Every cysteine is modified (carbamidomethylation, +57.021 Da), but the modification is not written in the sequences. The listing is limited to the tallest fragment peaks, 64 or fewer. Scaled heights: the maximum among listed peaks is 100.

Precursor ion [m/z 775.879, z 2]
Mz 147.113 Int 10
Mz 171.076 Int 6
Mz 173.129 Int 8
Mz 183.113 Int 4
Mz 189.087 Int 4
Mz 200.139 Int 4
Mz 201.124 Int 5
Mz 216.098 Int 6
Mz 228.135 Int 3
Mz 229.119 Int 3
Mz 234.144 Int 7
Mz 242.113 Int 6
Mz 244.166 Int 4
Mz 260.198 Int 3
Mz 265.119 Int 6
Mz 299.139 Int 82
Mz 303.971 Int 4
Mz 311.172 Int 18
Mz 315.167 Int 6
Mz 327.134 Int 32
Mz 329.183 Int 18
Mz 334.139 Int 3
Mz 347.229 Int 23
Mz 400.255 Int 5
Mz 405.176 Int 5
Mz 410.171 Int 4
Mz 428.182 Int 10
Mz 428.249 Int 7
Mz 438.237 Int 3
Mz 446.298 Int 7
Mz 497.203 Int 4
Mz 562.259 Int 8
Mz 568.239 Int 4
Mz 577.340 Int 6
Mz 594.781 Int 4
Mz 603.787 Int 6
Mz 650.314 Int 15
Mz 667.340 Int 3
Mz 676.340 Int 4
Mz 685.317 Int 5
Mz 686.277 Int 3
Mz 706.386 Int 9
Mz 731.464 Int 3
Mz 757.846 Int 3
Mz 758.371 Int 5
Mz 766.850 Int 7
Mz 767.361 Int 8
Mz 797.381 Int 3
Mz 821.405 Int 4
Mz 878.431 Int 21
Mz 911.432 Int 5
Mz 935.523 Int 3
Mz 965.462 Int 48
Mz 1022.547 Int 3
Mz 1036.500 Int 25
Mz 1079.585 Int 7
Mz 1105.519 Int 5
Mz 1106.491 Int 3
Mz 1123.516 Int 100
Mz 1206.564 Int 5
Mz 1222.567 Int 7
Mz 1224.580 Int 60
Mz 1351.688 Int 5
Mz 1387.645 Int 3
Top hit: ISQVPDNFPDYQK
Confidence: 99%
Modifications: none; Calculated mass: 1549.7413 Da; Matched intensity: 33%; Bonds covered: 8 of 12; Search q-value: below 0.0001; Protein's organism: Bos taurus; Stretches of unproven order: I1-S2, P5-D6, P9-D10, Y11-Q12
Peak assignments: 1123.516 is y9 | 329.183 is b3 | 311.172 is b3-H2O | 650.314 is y5 | 147.113 is y1 | 767.361 is precursor-NH3^2+ | 173.129 is a2 | 562.259 is y9^2+ | 1222.567 is y10 | 428.249 is b4 | 315.167 is internal SQV | 400.255 is a4 | 911.432 is y7 | 201.124 is b2 | 183.113 is b2-H2O | 797.381 is y6 | 1106.491 is y9-NH3 | 686.277 is internal PDNFPD | 438.237 is y3
Probable second peptide in the scan: YYTSASGDEMVSLK (2+, m/z 775.86): 260.198 is y2 | 327.134 is b2 | 347.229 is y3 | 428.182 is b3 | 446.298 is y4 | 577.340 is y5 | 706.386 is y6 | 821.405 is y7 | 878.431 is y8 | 965.462 is y9 | 1036.500 is y10 | 1224.580 is y12 | 1387.645 is y13

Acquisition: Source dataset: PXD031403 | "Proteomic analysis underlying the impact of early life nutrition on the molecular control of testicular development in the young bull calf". In terms of species, the sample is from Bos taurus. The sample: material: testes parenchyma. The peptides result from digestion with trypsin. Note that the data were acquired on Q Exactive with HCD fragmentation.